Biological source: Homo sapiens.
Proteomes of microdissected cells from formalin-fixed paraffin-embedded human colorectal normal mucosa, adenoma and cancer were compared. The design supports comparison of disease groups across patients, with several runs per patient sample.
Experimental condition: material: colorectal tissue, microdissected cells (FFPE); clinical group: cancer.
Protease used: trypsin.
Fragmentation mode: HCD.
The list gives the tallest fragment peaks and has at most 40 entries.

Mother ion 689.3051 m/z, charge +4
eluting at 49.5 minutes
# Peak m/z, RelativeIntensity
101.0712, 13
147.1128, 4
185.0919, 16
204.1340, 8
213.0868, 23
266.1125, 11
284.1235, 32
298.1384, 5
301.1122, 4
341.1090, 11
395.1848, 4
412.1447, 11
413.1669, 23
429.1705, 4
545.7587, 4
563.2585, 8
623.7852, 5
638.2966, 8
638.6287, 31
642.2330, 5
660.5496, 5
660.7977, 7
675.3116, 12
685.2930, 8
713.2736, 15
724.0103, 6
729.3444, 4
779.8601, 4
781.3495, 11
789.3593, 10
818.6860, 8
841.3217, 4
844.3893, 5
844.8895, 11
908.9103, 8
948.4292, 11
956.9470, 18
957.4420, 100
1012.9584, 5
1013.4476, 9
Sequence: DPAEGDGAQPEETPRDGDKPEETQ[Deamidated]GK
How sure: 99%
Molecular formula: C111H172N32O50; Monoisotopic mass: 2753.1900 Da; Matched intensity: 75%; Bond coverage: 14 of 25; Protein match: Neutral alpha-glucosidase AB (GANAB, Q14697); Location: 192-217; Measured neutral mass: 2753.191 Da; Order not fixed by the main ion series: G5-G7, P14-K19, P20-Q24
Peak annotations:
101.07 → Imm-Q
147.11 → y1
185.09 → a2
204.13 → y2
213.09 → b2
266.11 → b3-18
284.12 → b3
298.14 → int PAE
301.11 → int GDGA
395.18 → y7(2+)
413.17 → b4
638.63 → y17(3+)
642.23 → b7
660.55 → y25(4+)
660.80 → y25(4+) iso1
713.27 → b8
729.34 → y13(2+)
779.86 → y14(2+)
781.35 → y22(3+)
789.36 → y7
841.32 → b9
844.39 → y15(2+)
908.91 → y16(2+)
948.43 → y17-18(2+)
957.44 → y17(2+)
1012.96 → y18-17(2+)